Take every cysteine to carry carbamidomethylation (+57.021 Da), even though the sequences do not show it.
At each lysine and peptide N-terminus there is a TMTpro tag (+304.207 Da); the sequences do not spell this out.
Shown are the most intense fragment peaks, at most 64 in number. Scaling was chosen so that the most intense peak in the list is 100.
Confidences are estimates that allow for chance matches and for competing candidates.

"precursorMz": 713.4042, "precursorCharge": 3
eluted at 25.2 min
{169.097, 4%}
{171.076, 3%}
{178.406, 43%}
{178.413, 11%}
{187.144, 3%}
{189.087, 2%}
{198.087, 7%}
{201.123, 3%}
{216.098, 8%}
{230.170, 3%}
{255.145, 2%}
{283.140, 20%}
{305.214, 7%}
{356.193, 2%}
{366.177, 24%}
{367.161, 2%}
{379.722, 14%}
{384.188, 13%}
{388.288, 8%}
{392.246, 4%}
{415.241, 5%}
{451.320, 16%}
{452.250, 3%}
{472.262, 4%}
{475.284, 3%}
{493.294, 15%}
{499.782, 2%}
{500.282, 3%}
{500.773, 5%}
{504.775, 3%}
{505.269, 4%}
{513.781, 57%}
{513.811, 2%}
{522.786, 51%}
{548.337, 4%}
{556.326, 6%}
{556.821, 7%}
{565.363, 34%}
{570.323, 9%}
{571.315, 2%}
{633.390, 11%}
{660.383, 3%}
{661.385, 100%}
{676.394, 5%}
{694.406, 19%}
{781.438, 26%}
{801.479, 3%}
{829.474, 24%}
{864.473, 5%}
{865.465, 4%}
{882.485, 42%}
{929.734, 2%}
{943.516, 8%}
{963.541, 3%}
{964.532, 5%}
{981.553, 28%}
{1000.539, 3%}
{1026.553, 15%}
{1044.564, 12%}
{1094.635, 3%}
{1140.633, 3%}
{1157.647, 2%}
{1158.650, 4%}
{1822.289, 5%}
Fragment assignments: 451.320 [y1], 565.363 [y2], 694.406 [y3], 781.438 [y4], 882.485 [y5], 981.553 [y6], 1094.635 [y7], 392.246 [b1], 493.294 [b2], 661.385 [b4], 829.474 [b6], 943.516 [b7], 1044.564 [b8], 1157.647 [b9], 548.337 [y2-17], 676.394 [y3-18], 864.473 [y5-18], 865.465 [y5-17], 963.541 [y6-18], 964.532 [y6-17], 475.284 [b2-18], 1026.553 [b8-18], 633.390 [a4], 801.479 [a6], 169.097 [internal-PA], 171.076 [internal-TS-18], 189.087 [internal-TS], 198.087 [internal-NT-18], 201.123 [internal-VT], 216.098 [internal-NT], 283.140 [internal-PAN], 384.188 [internal-PANT], 305.214 [cleaved tag]
Assignment: STPAPANTIVTSENK, probability 99%
Modifications: only the fixed ones | Calculated monoisotopic mass: 2137.1876 Da | Precursor error: +1.5 ppm | Matched intensity: 61% | Bonds covered: 12 of 14 | Species: Homo sapiens | Peptide ends: one end was not made by the enzyme | Order taken from the database: P3-A4, P5-A6

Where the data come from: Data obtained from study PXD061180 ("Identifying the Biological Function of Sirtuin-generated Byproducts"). The sample was prepared from Homo sapiens. Enzyme used for proteolysis: trypsin. Instrument: Orbitrap Fusion Lumos (fragmentation by HCD).